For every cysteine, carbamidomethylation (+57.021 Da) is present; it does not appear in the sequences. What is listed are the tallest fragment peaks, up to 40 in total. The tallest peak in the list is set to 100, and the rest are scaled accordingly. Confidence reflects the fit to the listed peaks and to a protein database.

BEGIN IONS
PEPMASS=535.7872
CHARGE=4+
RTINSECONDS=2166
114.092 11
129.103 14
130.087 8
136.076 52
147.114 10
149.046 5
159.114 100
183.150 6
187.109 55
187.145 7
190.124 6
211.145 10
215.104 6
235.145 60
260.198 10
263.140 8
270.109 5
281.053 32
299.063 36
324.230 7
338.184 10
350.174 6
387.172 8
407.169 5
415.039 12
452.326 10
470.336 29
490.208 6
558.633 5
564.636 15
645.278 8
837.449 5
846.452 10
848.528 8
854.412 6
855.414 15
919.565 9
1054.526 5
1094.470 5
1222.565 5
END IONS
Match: SVYVPGN[+0.9840]HTHQASYKPLLK 0.60 or SVYVPGNHTHQ[+0.9840]ASYKPLLK 0.35
Protein's organism: Homo sapiens
Ions assigned (top candidate): 129.103 = y1-H2O | 130.087 = y1-NH3 | 136.076 = imm. Y | 147.114 = y1 | 159.114 = a2 | 183.150 = int PL-CO | 187.109 = b2 | 187.145 = y3++ | 211.145 = int PL | 235.145 = int VY-CO | 260.198 = y2 | 263.140 = int VY | 270.109 = int PGN[+0.9840] | 324.230 = int PLL | 350.174 = b3 | 407.169 = int PGN[+0.9840]H | 452.326 = y4-H2O | 470.336 = y4 | 564.636 = y15+++ | 645.278 = int PGN[+0.9840]HTH | 837.449 = y15-H2O++ | 846.452 = y15++ | 848.528 = y7 | 919.565 = y8

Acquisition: This one is from Homo sapiens. Proteolysis: trypsin. Frag. method: HCD.